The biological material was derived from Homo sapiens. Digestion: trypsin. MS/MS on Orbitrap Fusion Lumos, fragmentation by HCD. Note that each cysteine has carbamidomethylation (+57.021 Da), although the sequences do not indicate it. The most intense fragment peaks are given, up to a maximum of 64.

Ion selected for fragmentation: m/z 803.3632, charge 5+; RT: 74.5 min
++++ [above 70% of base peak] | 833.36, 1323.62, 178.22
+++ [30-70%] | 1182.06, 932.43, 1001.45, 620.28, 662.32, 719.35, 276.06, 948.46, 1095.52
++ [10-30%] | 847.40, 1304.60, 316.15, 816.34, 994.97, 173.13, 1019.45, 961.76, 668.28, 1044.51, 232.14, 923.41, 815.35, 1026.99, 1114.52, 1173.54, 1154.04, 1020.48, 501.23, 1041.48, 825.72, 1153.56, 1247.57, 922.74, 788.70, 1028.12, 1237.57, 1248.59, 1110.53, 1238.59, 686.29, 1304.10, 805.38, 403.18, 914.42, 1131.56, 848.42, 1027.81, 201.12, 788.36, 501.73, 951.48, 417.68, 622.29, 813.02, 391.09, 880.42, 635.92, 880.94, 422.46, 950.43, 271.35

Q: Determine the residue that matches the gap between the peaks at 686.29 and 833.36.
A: Gap: 147.07 | Match: phenylalanine (F) | Residue mass: 147.07

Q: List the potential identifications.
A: EAFHSNFVSLDCDQGSMVTQHGK[GG]PMFTQVCVEGR (99%)

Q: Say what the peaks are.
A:
232.14: y2
620.28: y5
719.35: y6
847.40: y7
948.46: y8
1095.52: y9
1323.62: y11
662.32: y11++
880.42: y14++
994.97: y16++
1044.51: y17++
1153.56: y19++
1182.06: y20++
922.74: y23+++
1027.81: y26+++
686.29: b6
833.36: b7
932.43: b8
1019.45: b9
1247.57: b11
1173.54: y20-NH3++
1237.57: y21-NH3++
668.28: b6-H2O
815.35: b7-H2O
816.34: b7-NH3
914.42: b8-H2O
1001.45: b9-H2O
501.23: b9-H2O++
501.73: b9-NH3++
1114.52: b10-H2O
173.13: SL-CO internal
201.12: SL internal
276.06: DC internal
316.15: SLD internal
391.09: DCD internal

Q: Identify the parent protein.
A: LIM domain-binding protein 1 (LDB1, Q86U70), residues 148 to 181.

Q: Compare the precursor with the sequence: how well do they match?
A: With a calculated m/z of 803.3625, the error comes to +0.9 ppm.

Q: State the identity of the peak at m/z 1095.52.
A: m/z 1095.52 = y9; the last 9 residues (FTQVCVEGR), charge 1+.